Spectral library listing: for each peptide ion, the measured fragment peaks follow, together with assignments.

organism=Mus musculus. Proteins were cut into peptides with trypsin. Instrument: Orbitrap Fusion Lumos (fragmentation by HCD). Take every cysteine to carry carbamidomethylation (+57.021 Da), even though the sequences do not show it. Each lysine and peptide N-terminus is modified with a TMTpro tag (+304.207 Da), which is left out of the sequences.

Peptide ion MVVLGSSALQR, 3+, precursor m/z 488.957
110.071 21
158.093 3 y1-NH3+
167.055 4
171.113 4 internal-LG
175.119 19 y1+
178.259 9
185.165 3
214.082 3
230.171 8
242.150 3 internal-LQ
247.083 2
251.150 3
269.125 3
285.120 4
286.151 8 y2-NH3+
303.178 7 y2+
305.215 12 intact tag
323.225 17
348.257 5
350.690 3 y7-H2O++
376.252 20
383.249 11
386.747 3
390.305 6
400.985 4
404.282 4
408.261 8 a1+
416.262 14 y3+
418.299 22
418.996 35
422.265 8
436.255 51 b1+
440.283 6
451.321 5
461.341 5
472.789 4
486.286 3
486.786 29
487.295 20 y4+
507.329 10 a2+
529.334 3
534.320 3
535.324 100 b2+
543.328 11
551.351 3
574.331 17 y5+
582.689 3
592.863 8
606.398 6 a3+
608.361 3
609.366 5
634.393 84 b3+
661.363 20 y6+
700.374 11 y7-H2O+
718.385 66 y7+
726.941 3
747.476 5 b4+
795.464 3
804.507 3
813.461 5 y8-H2O+
815.444 3
816.444 4
831.469 20 y8+
977.571 3
Estimated confidence: 99%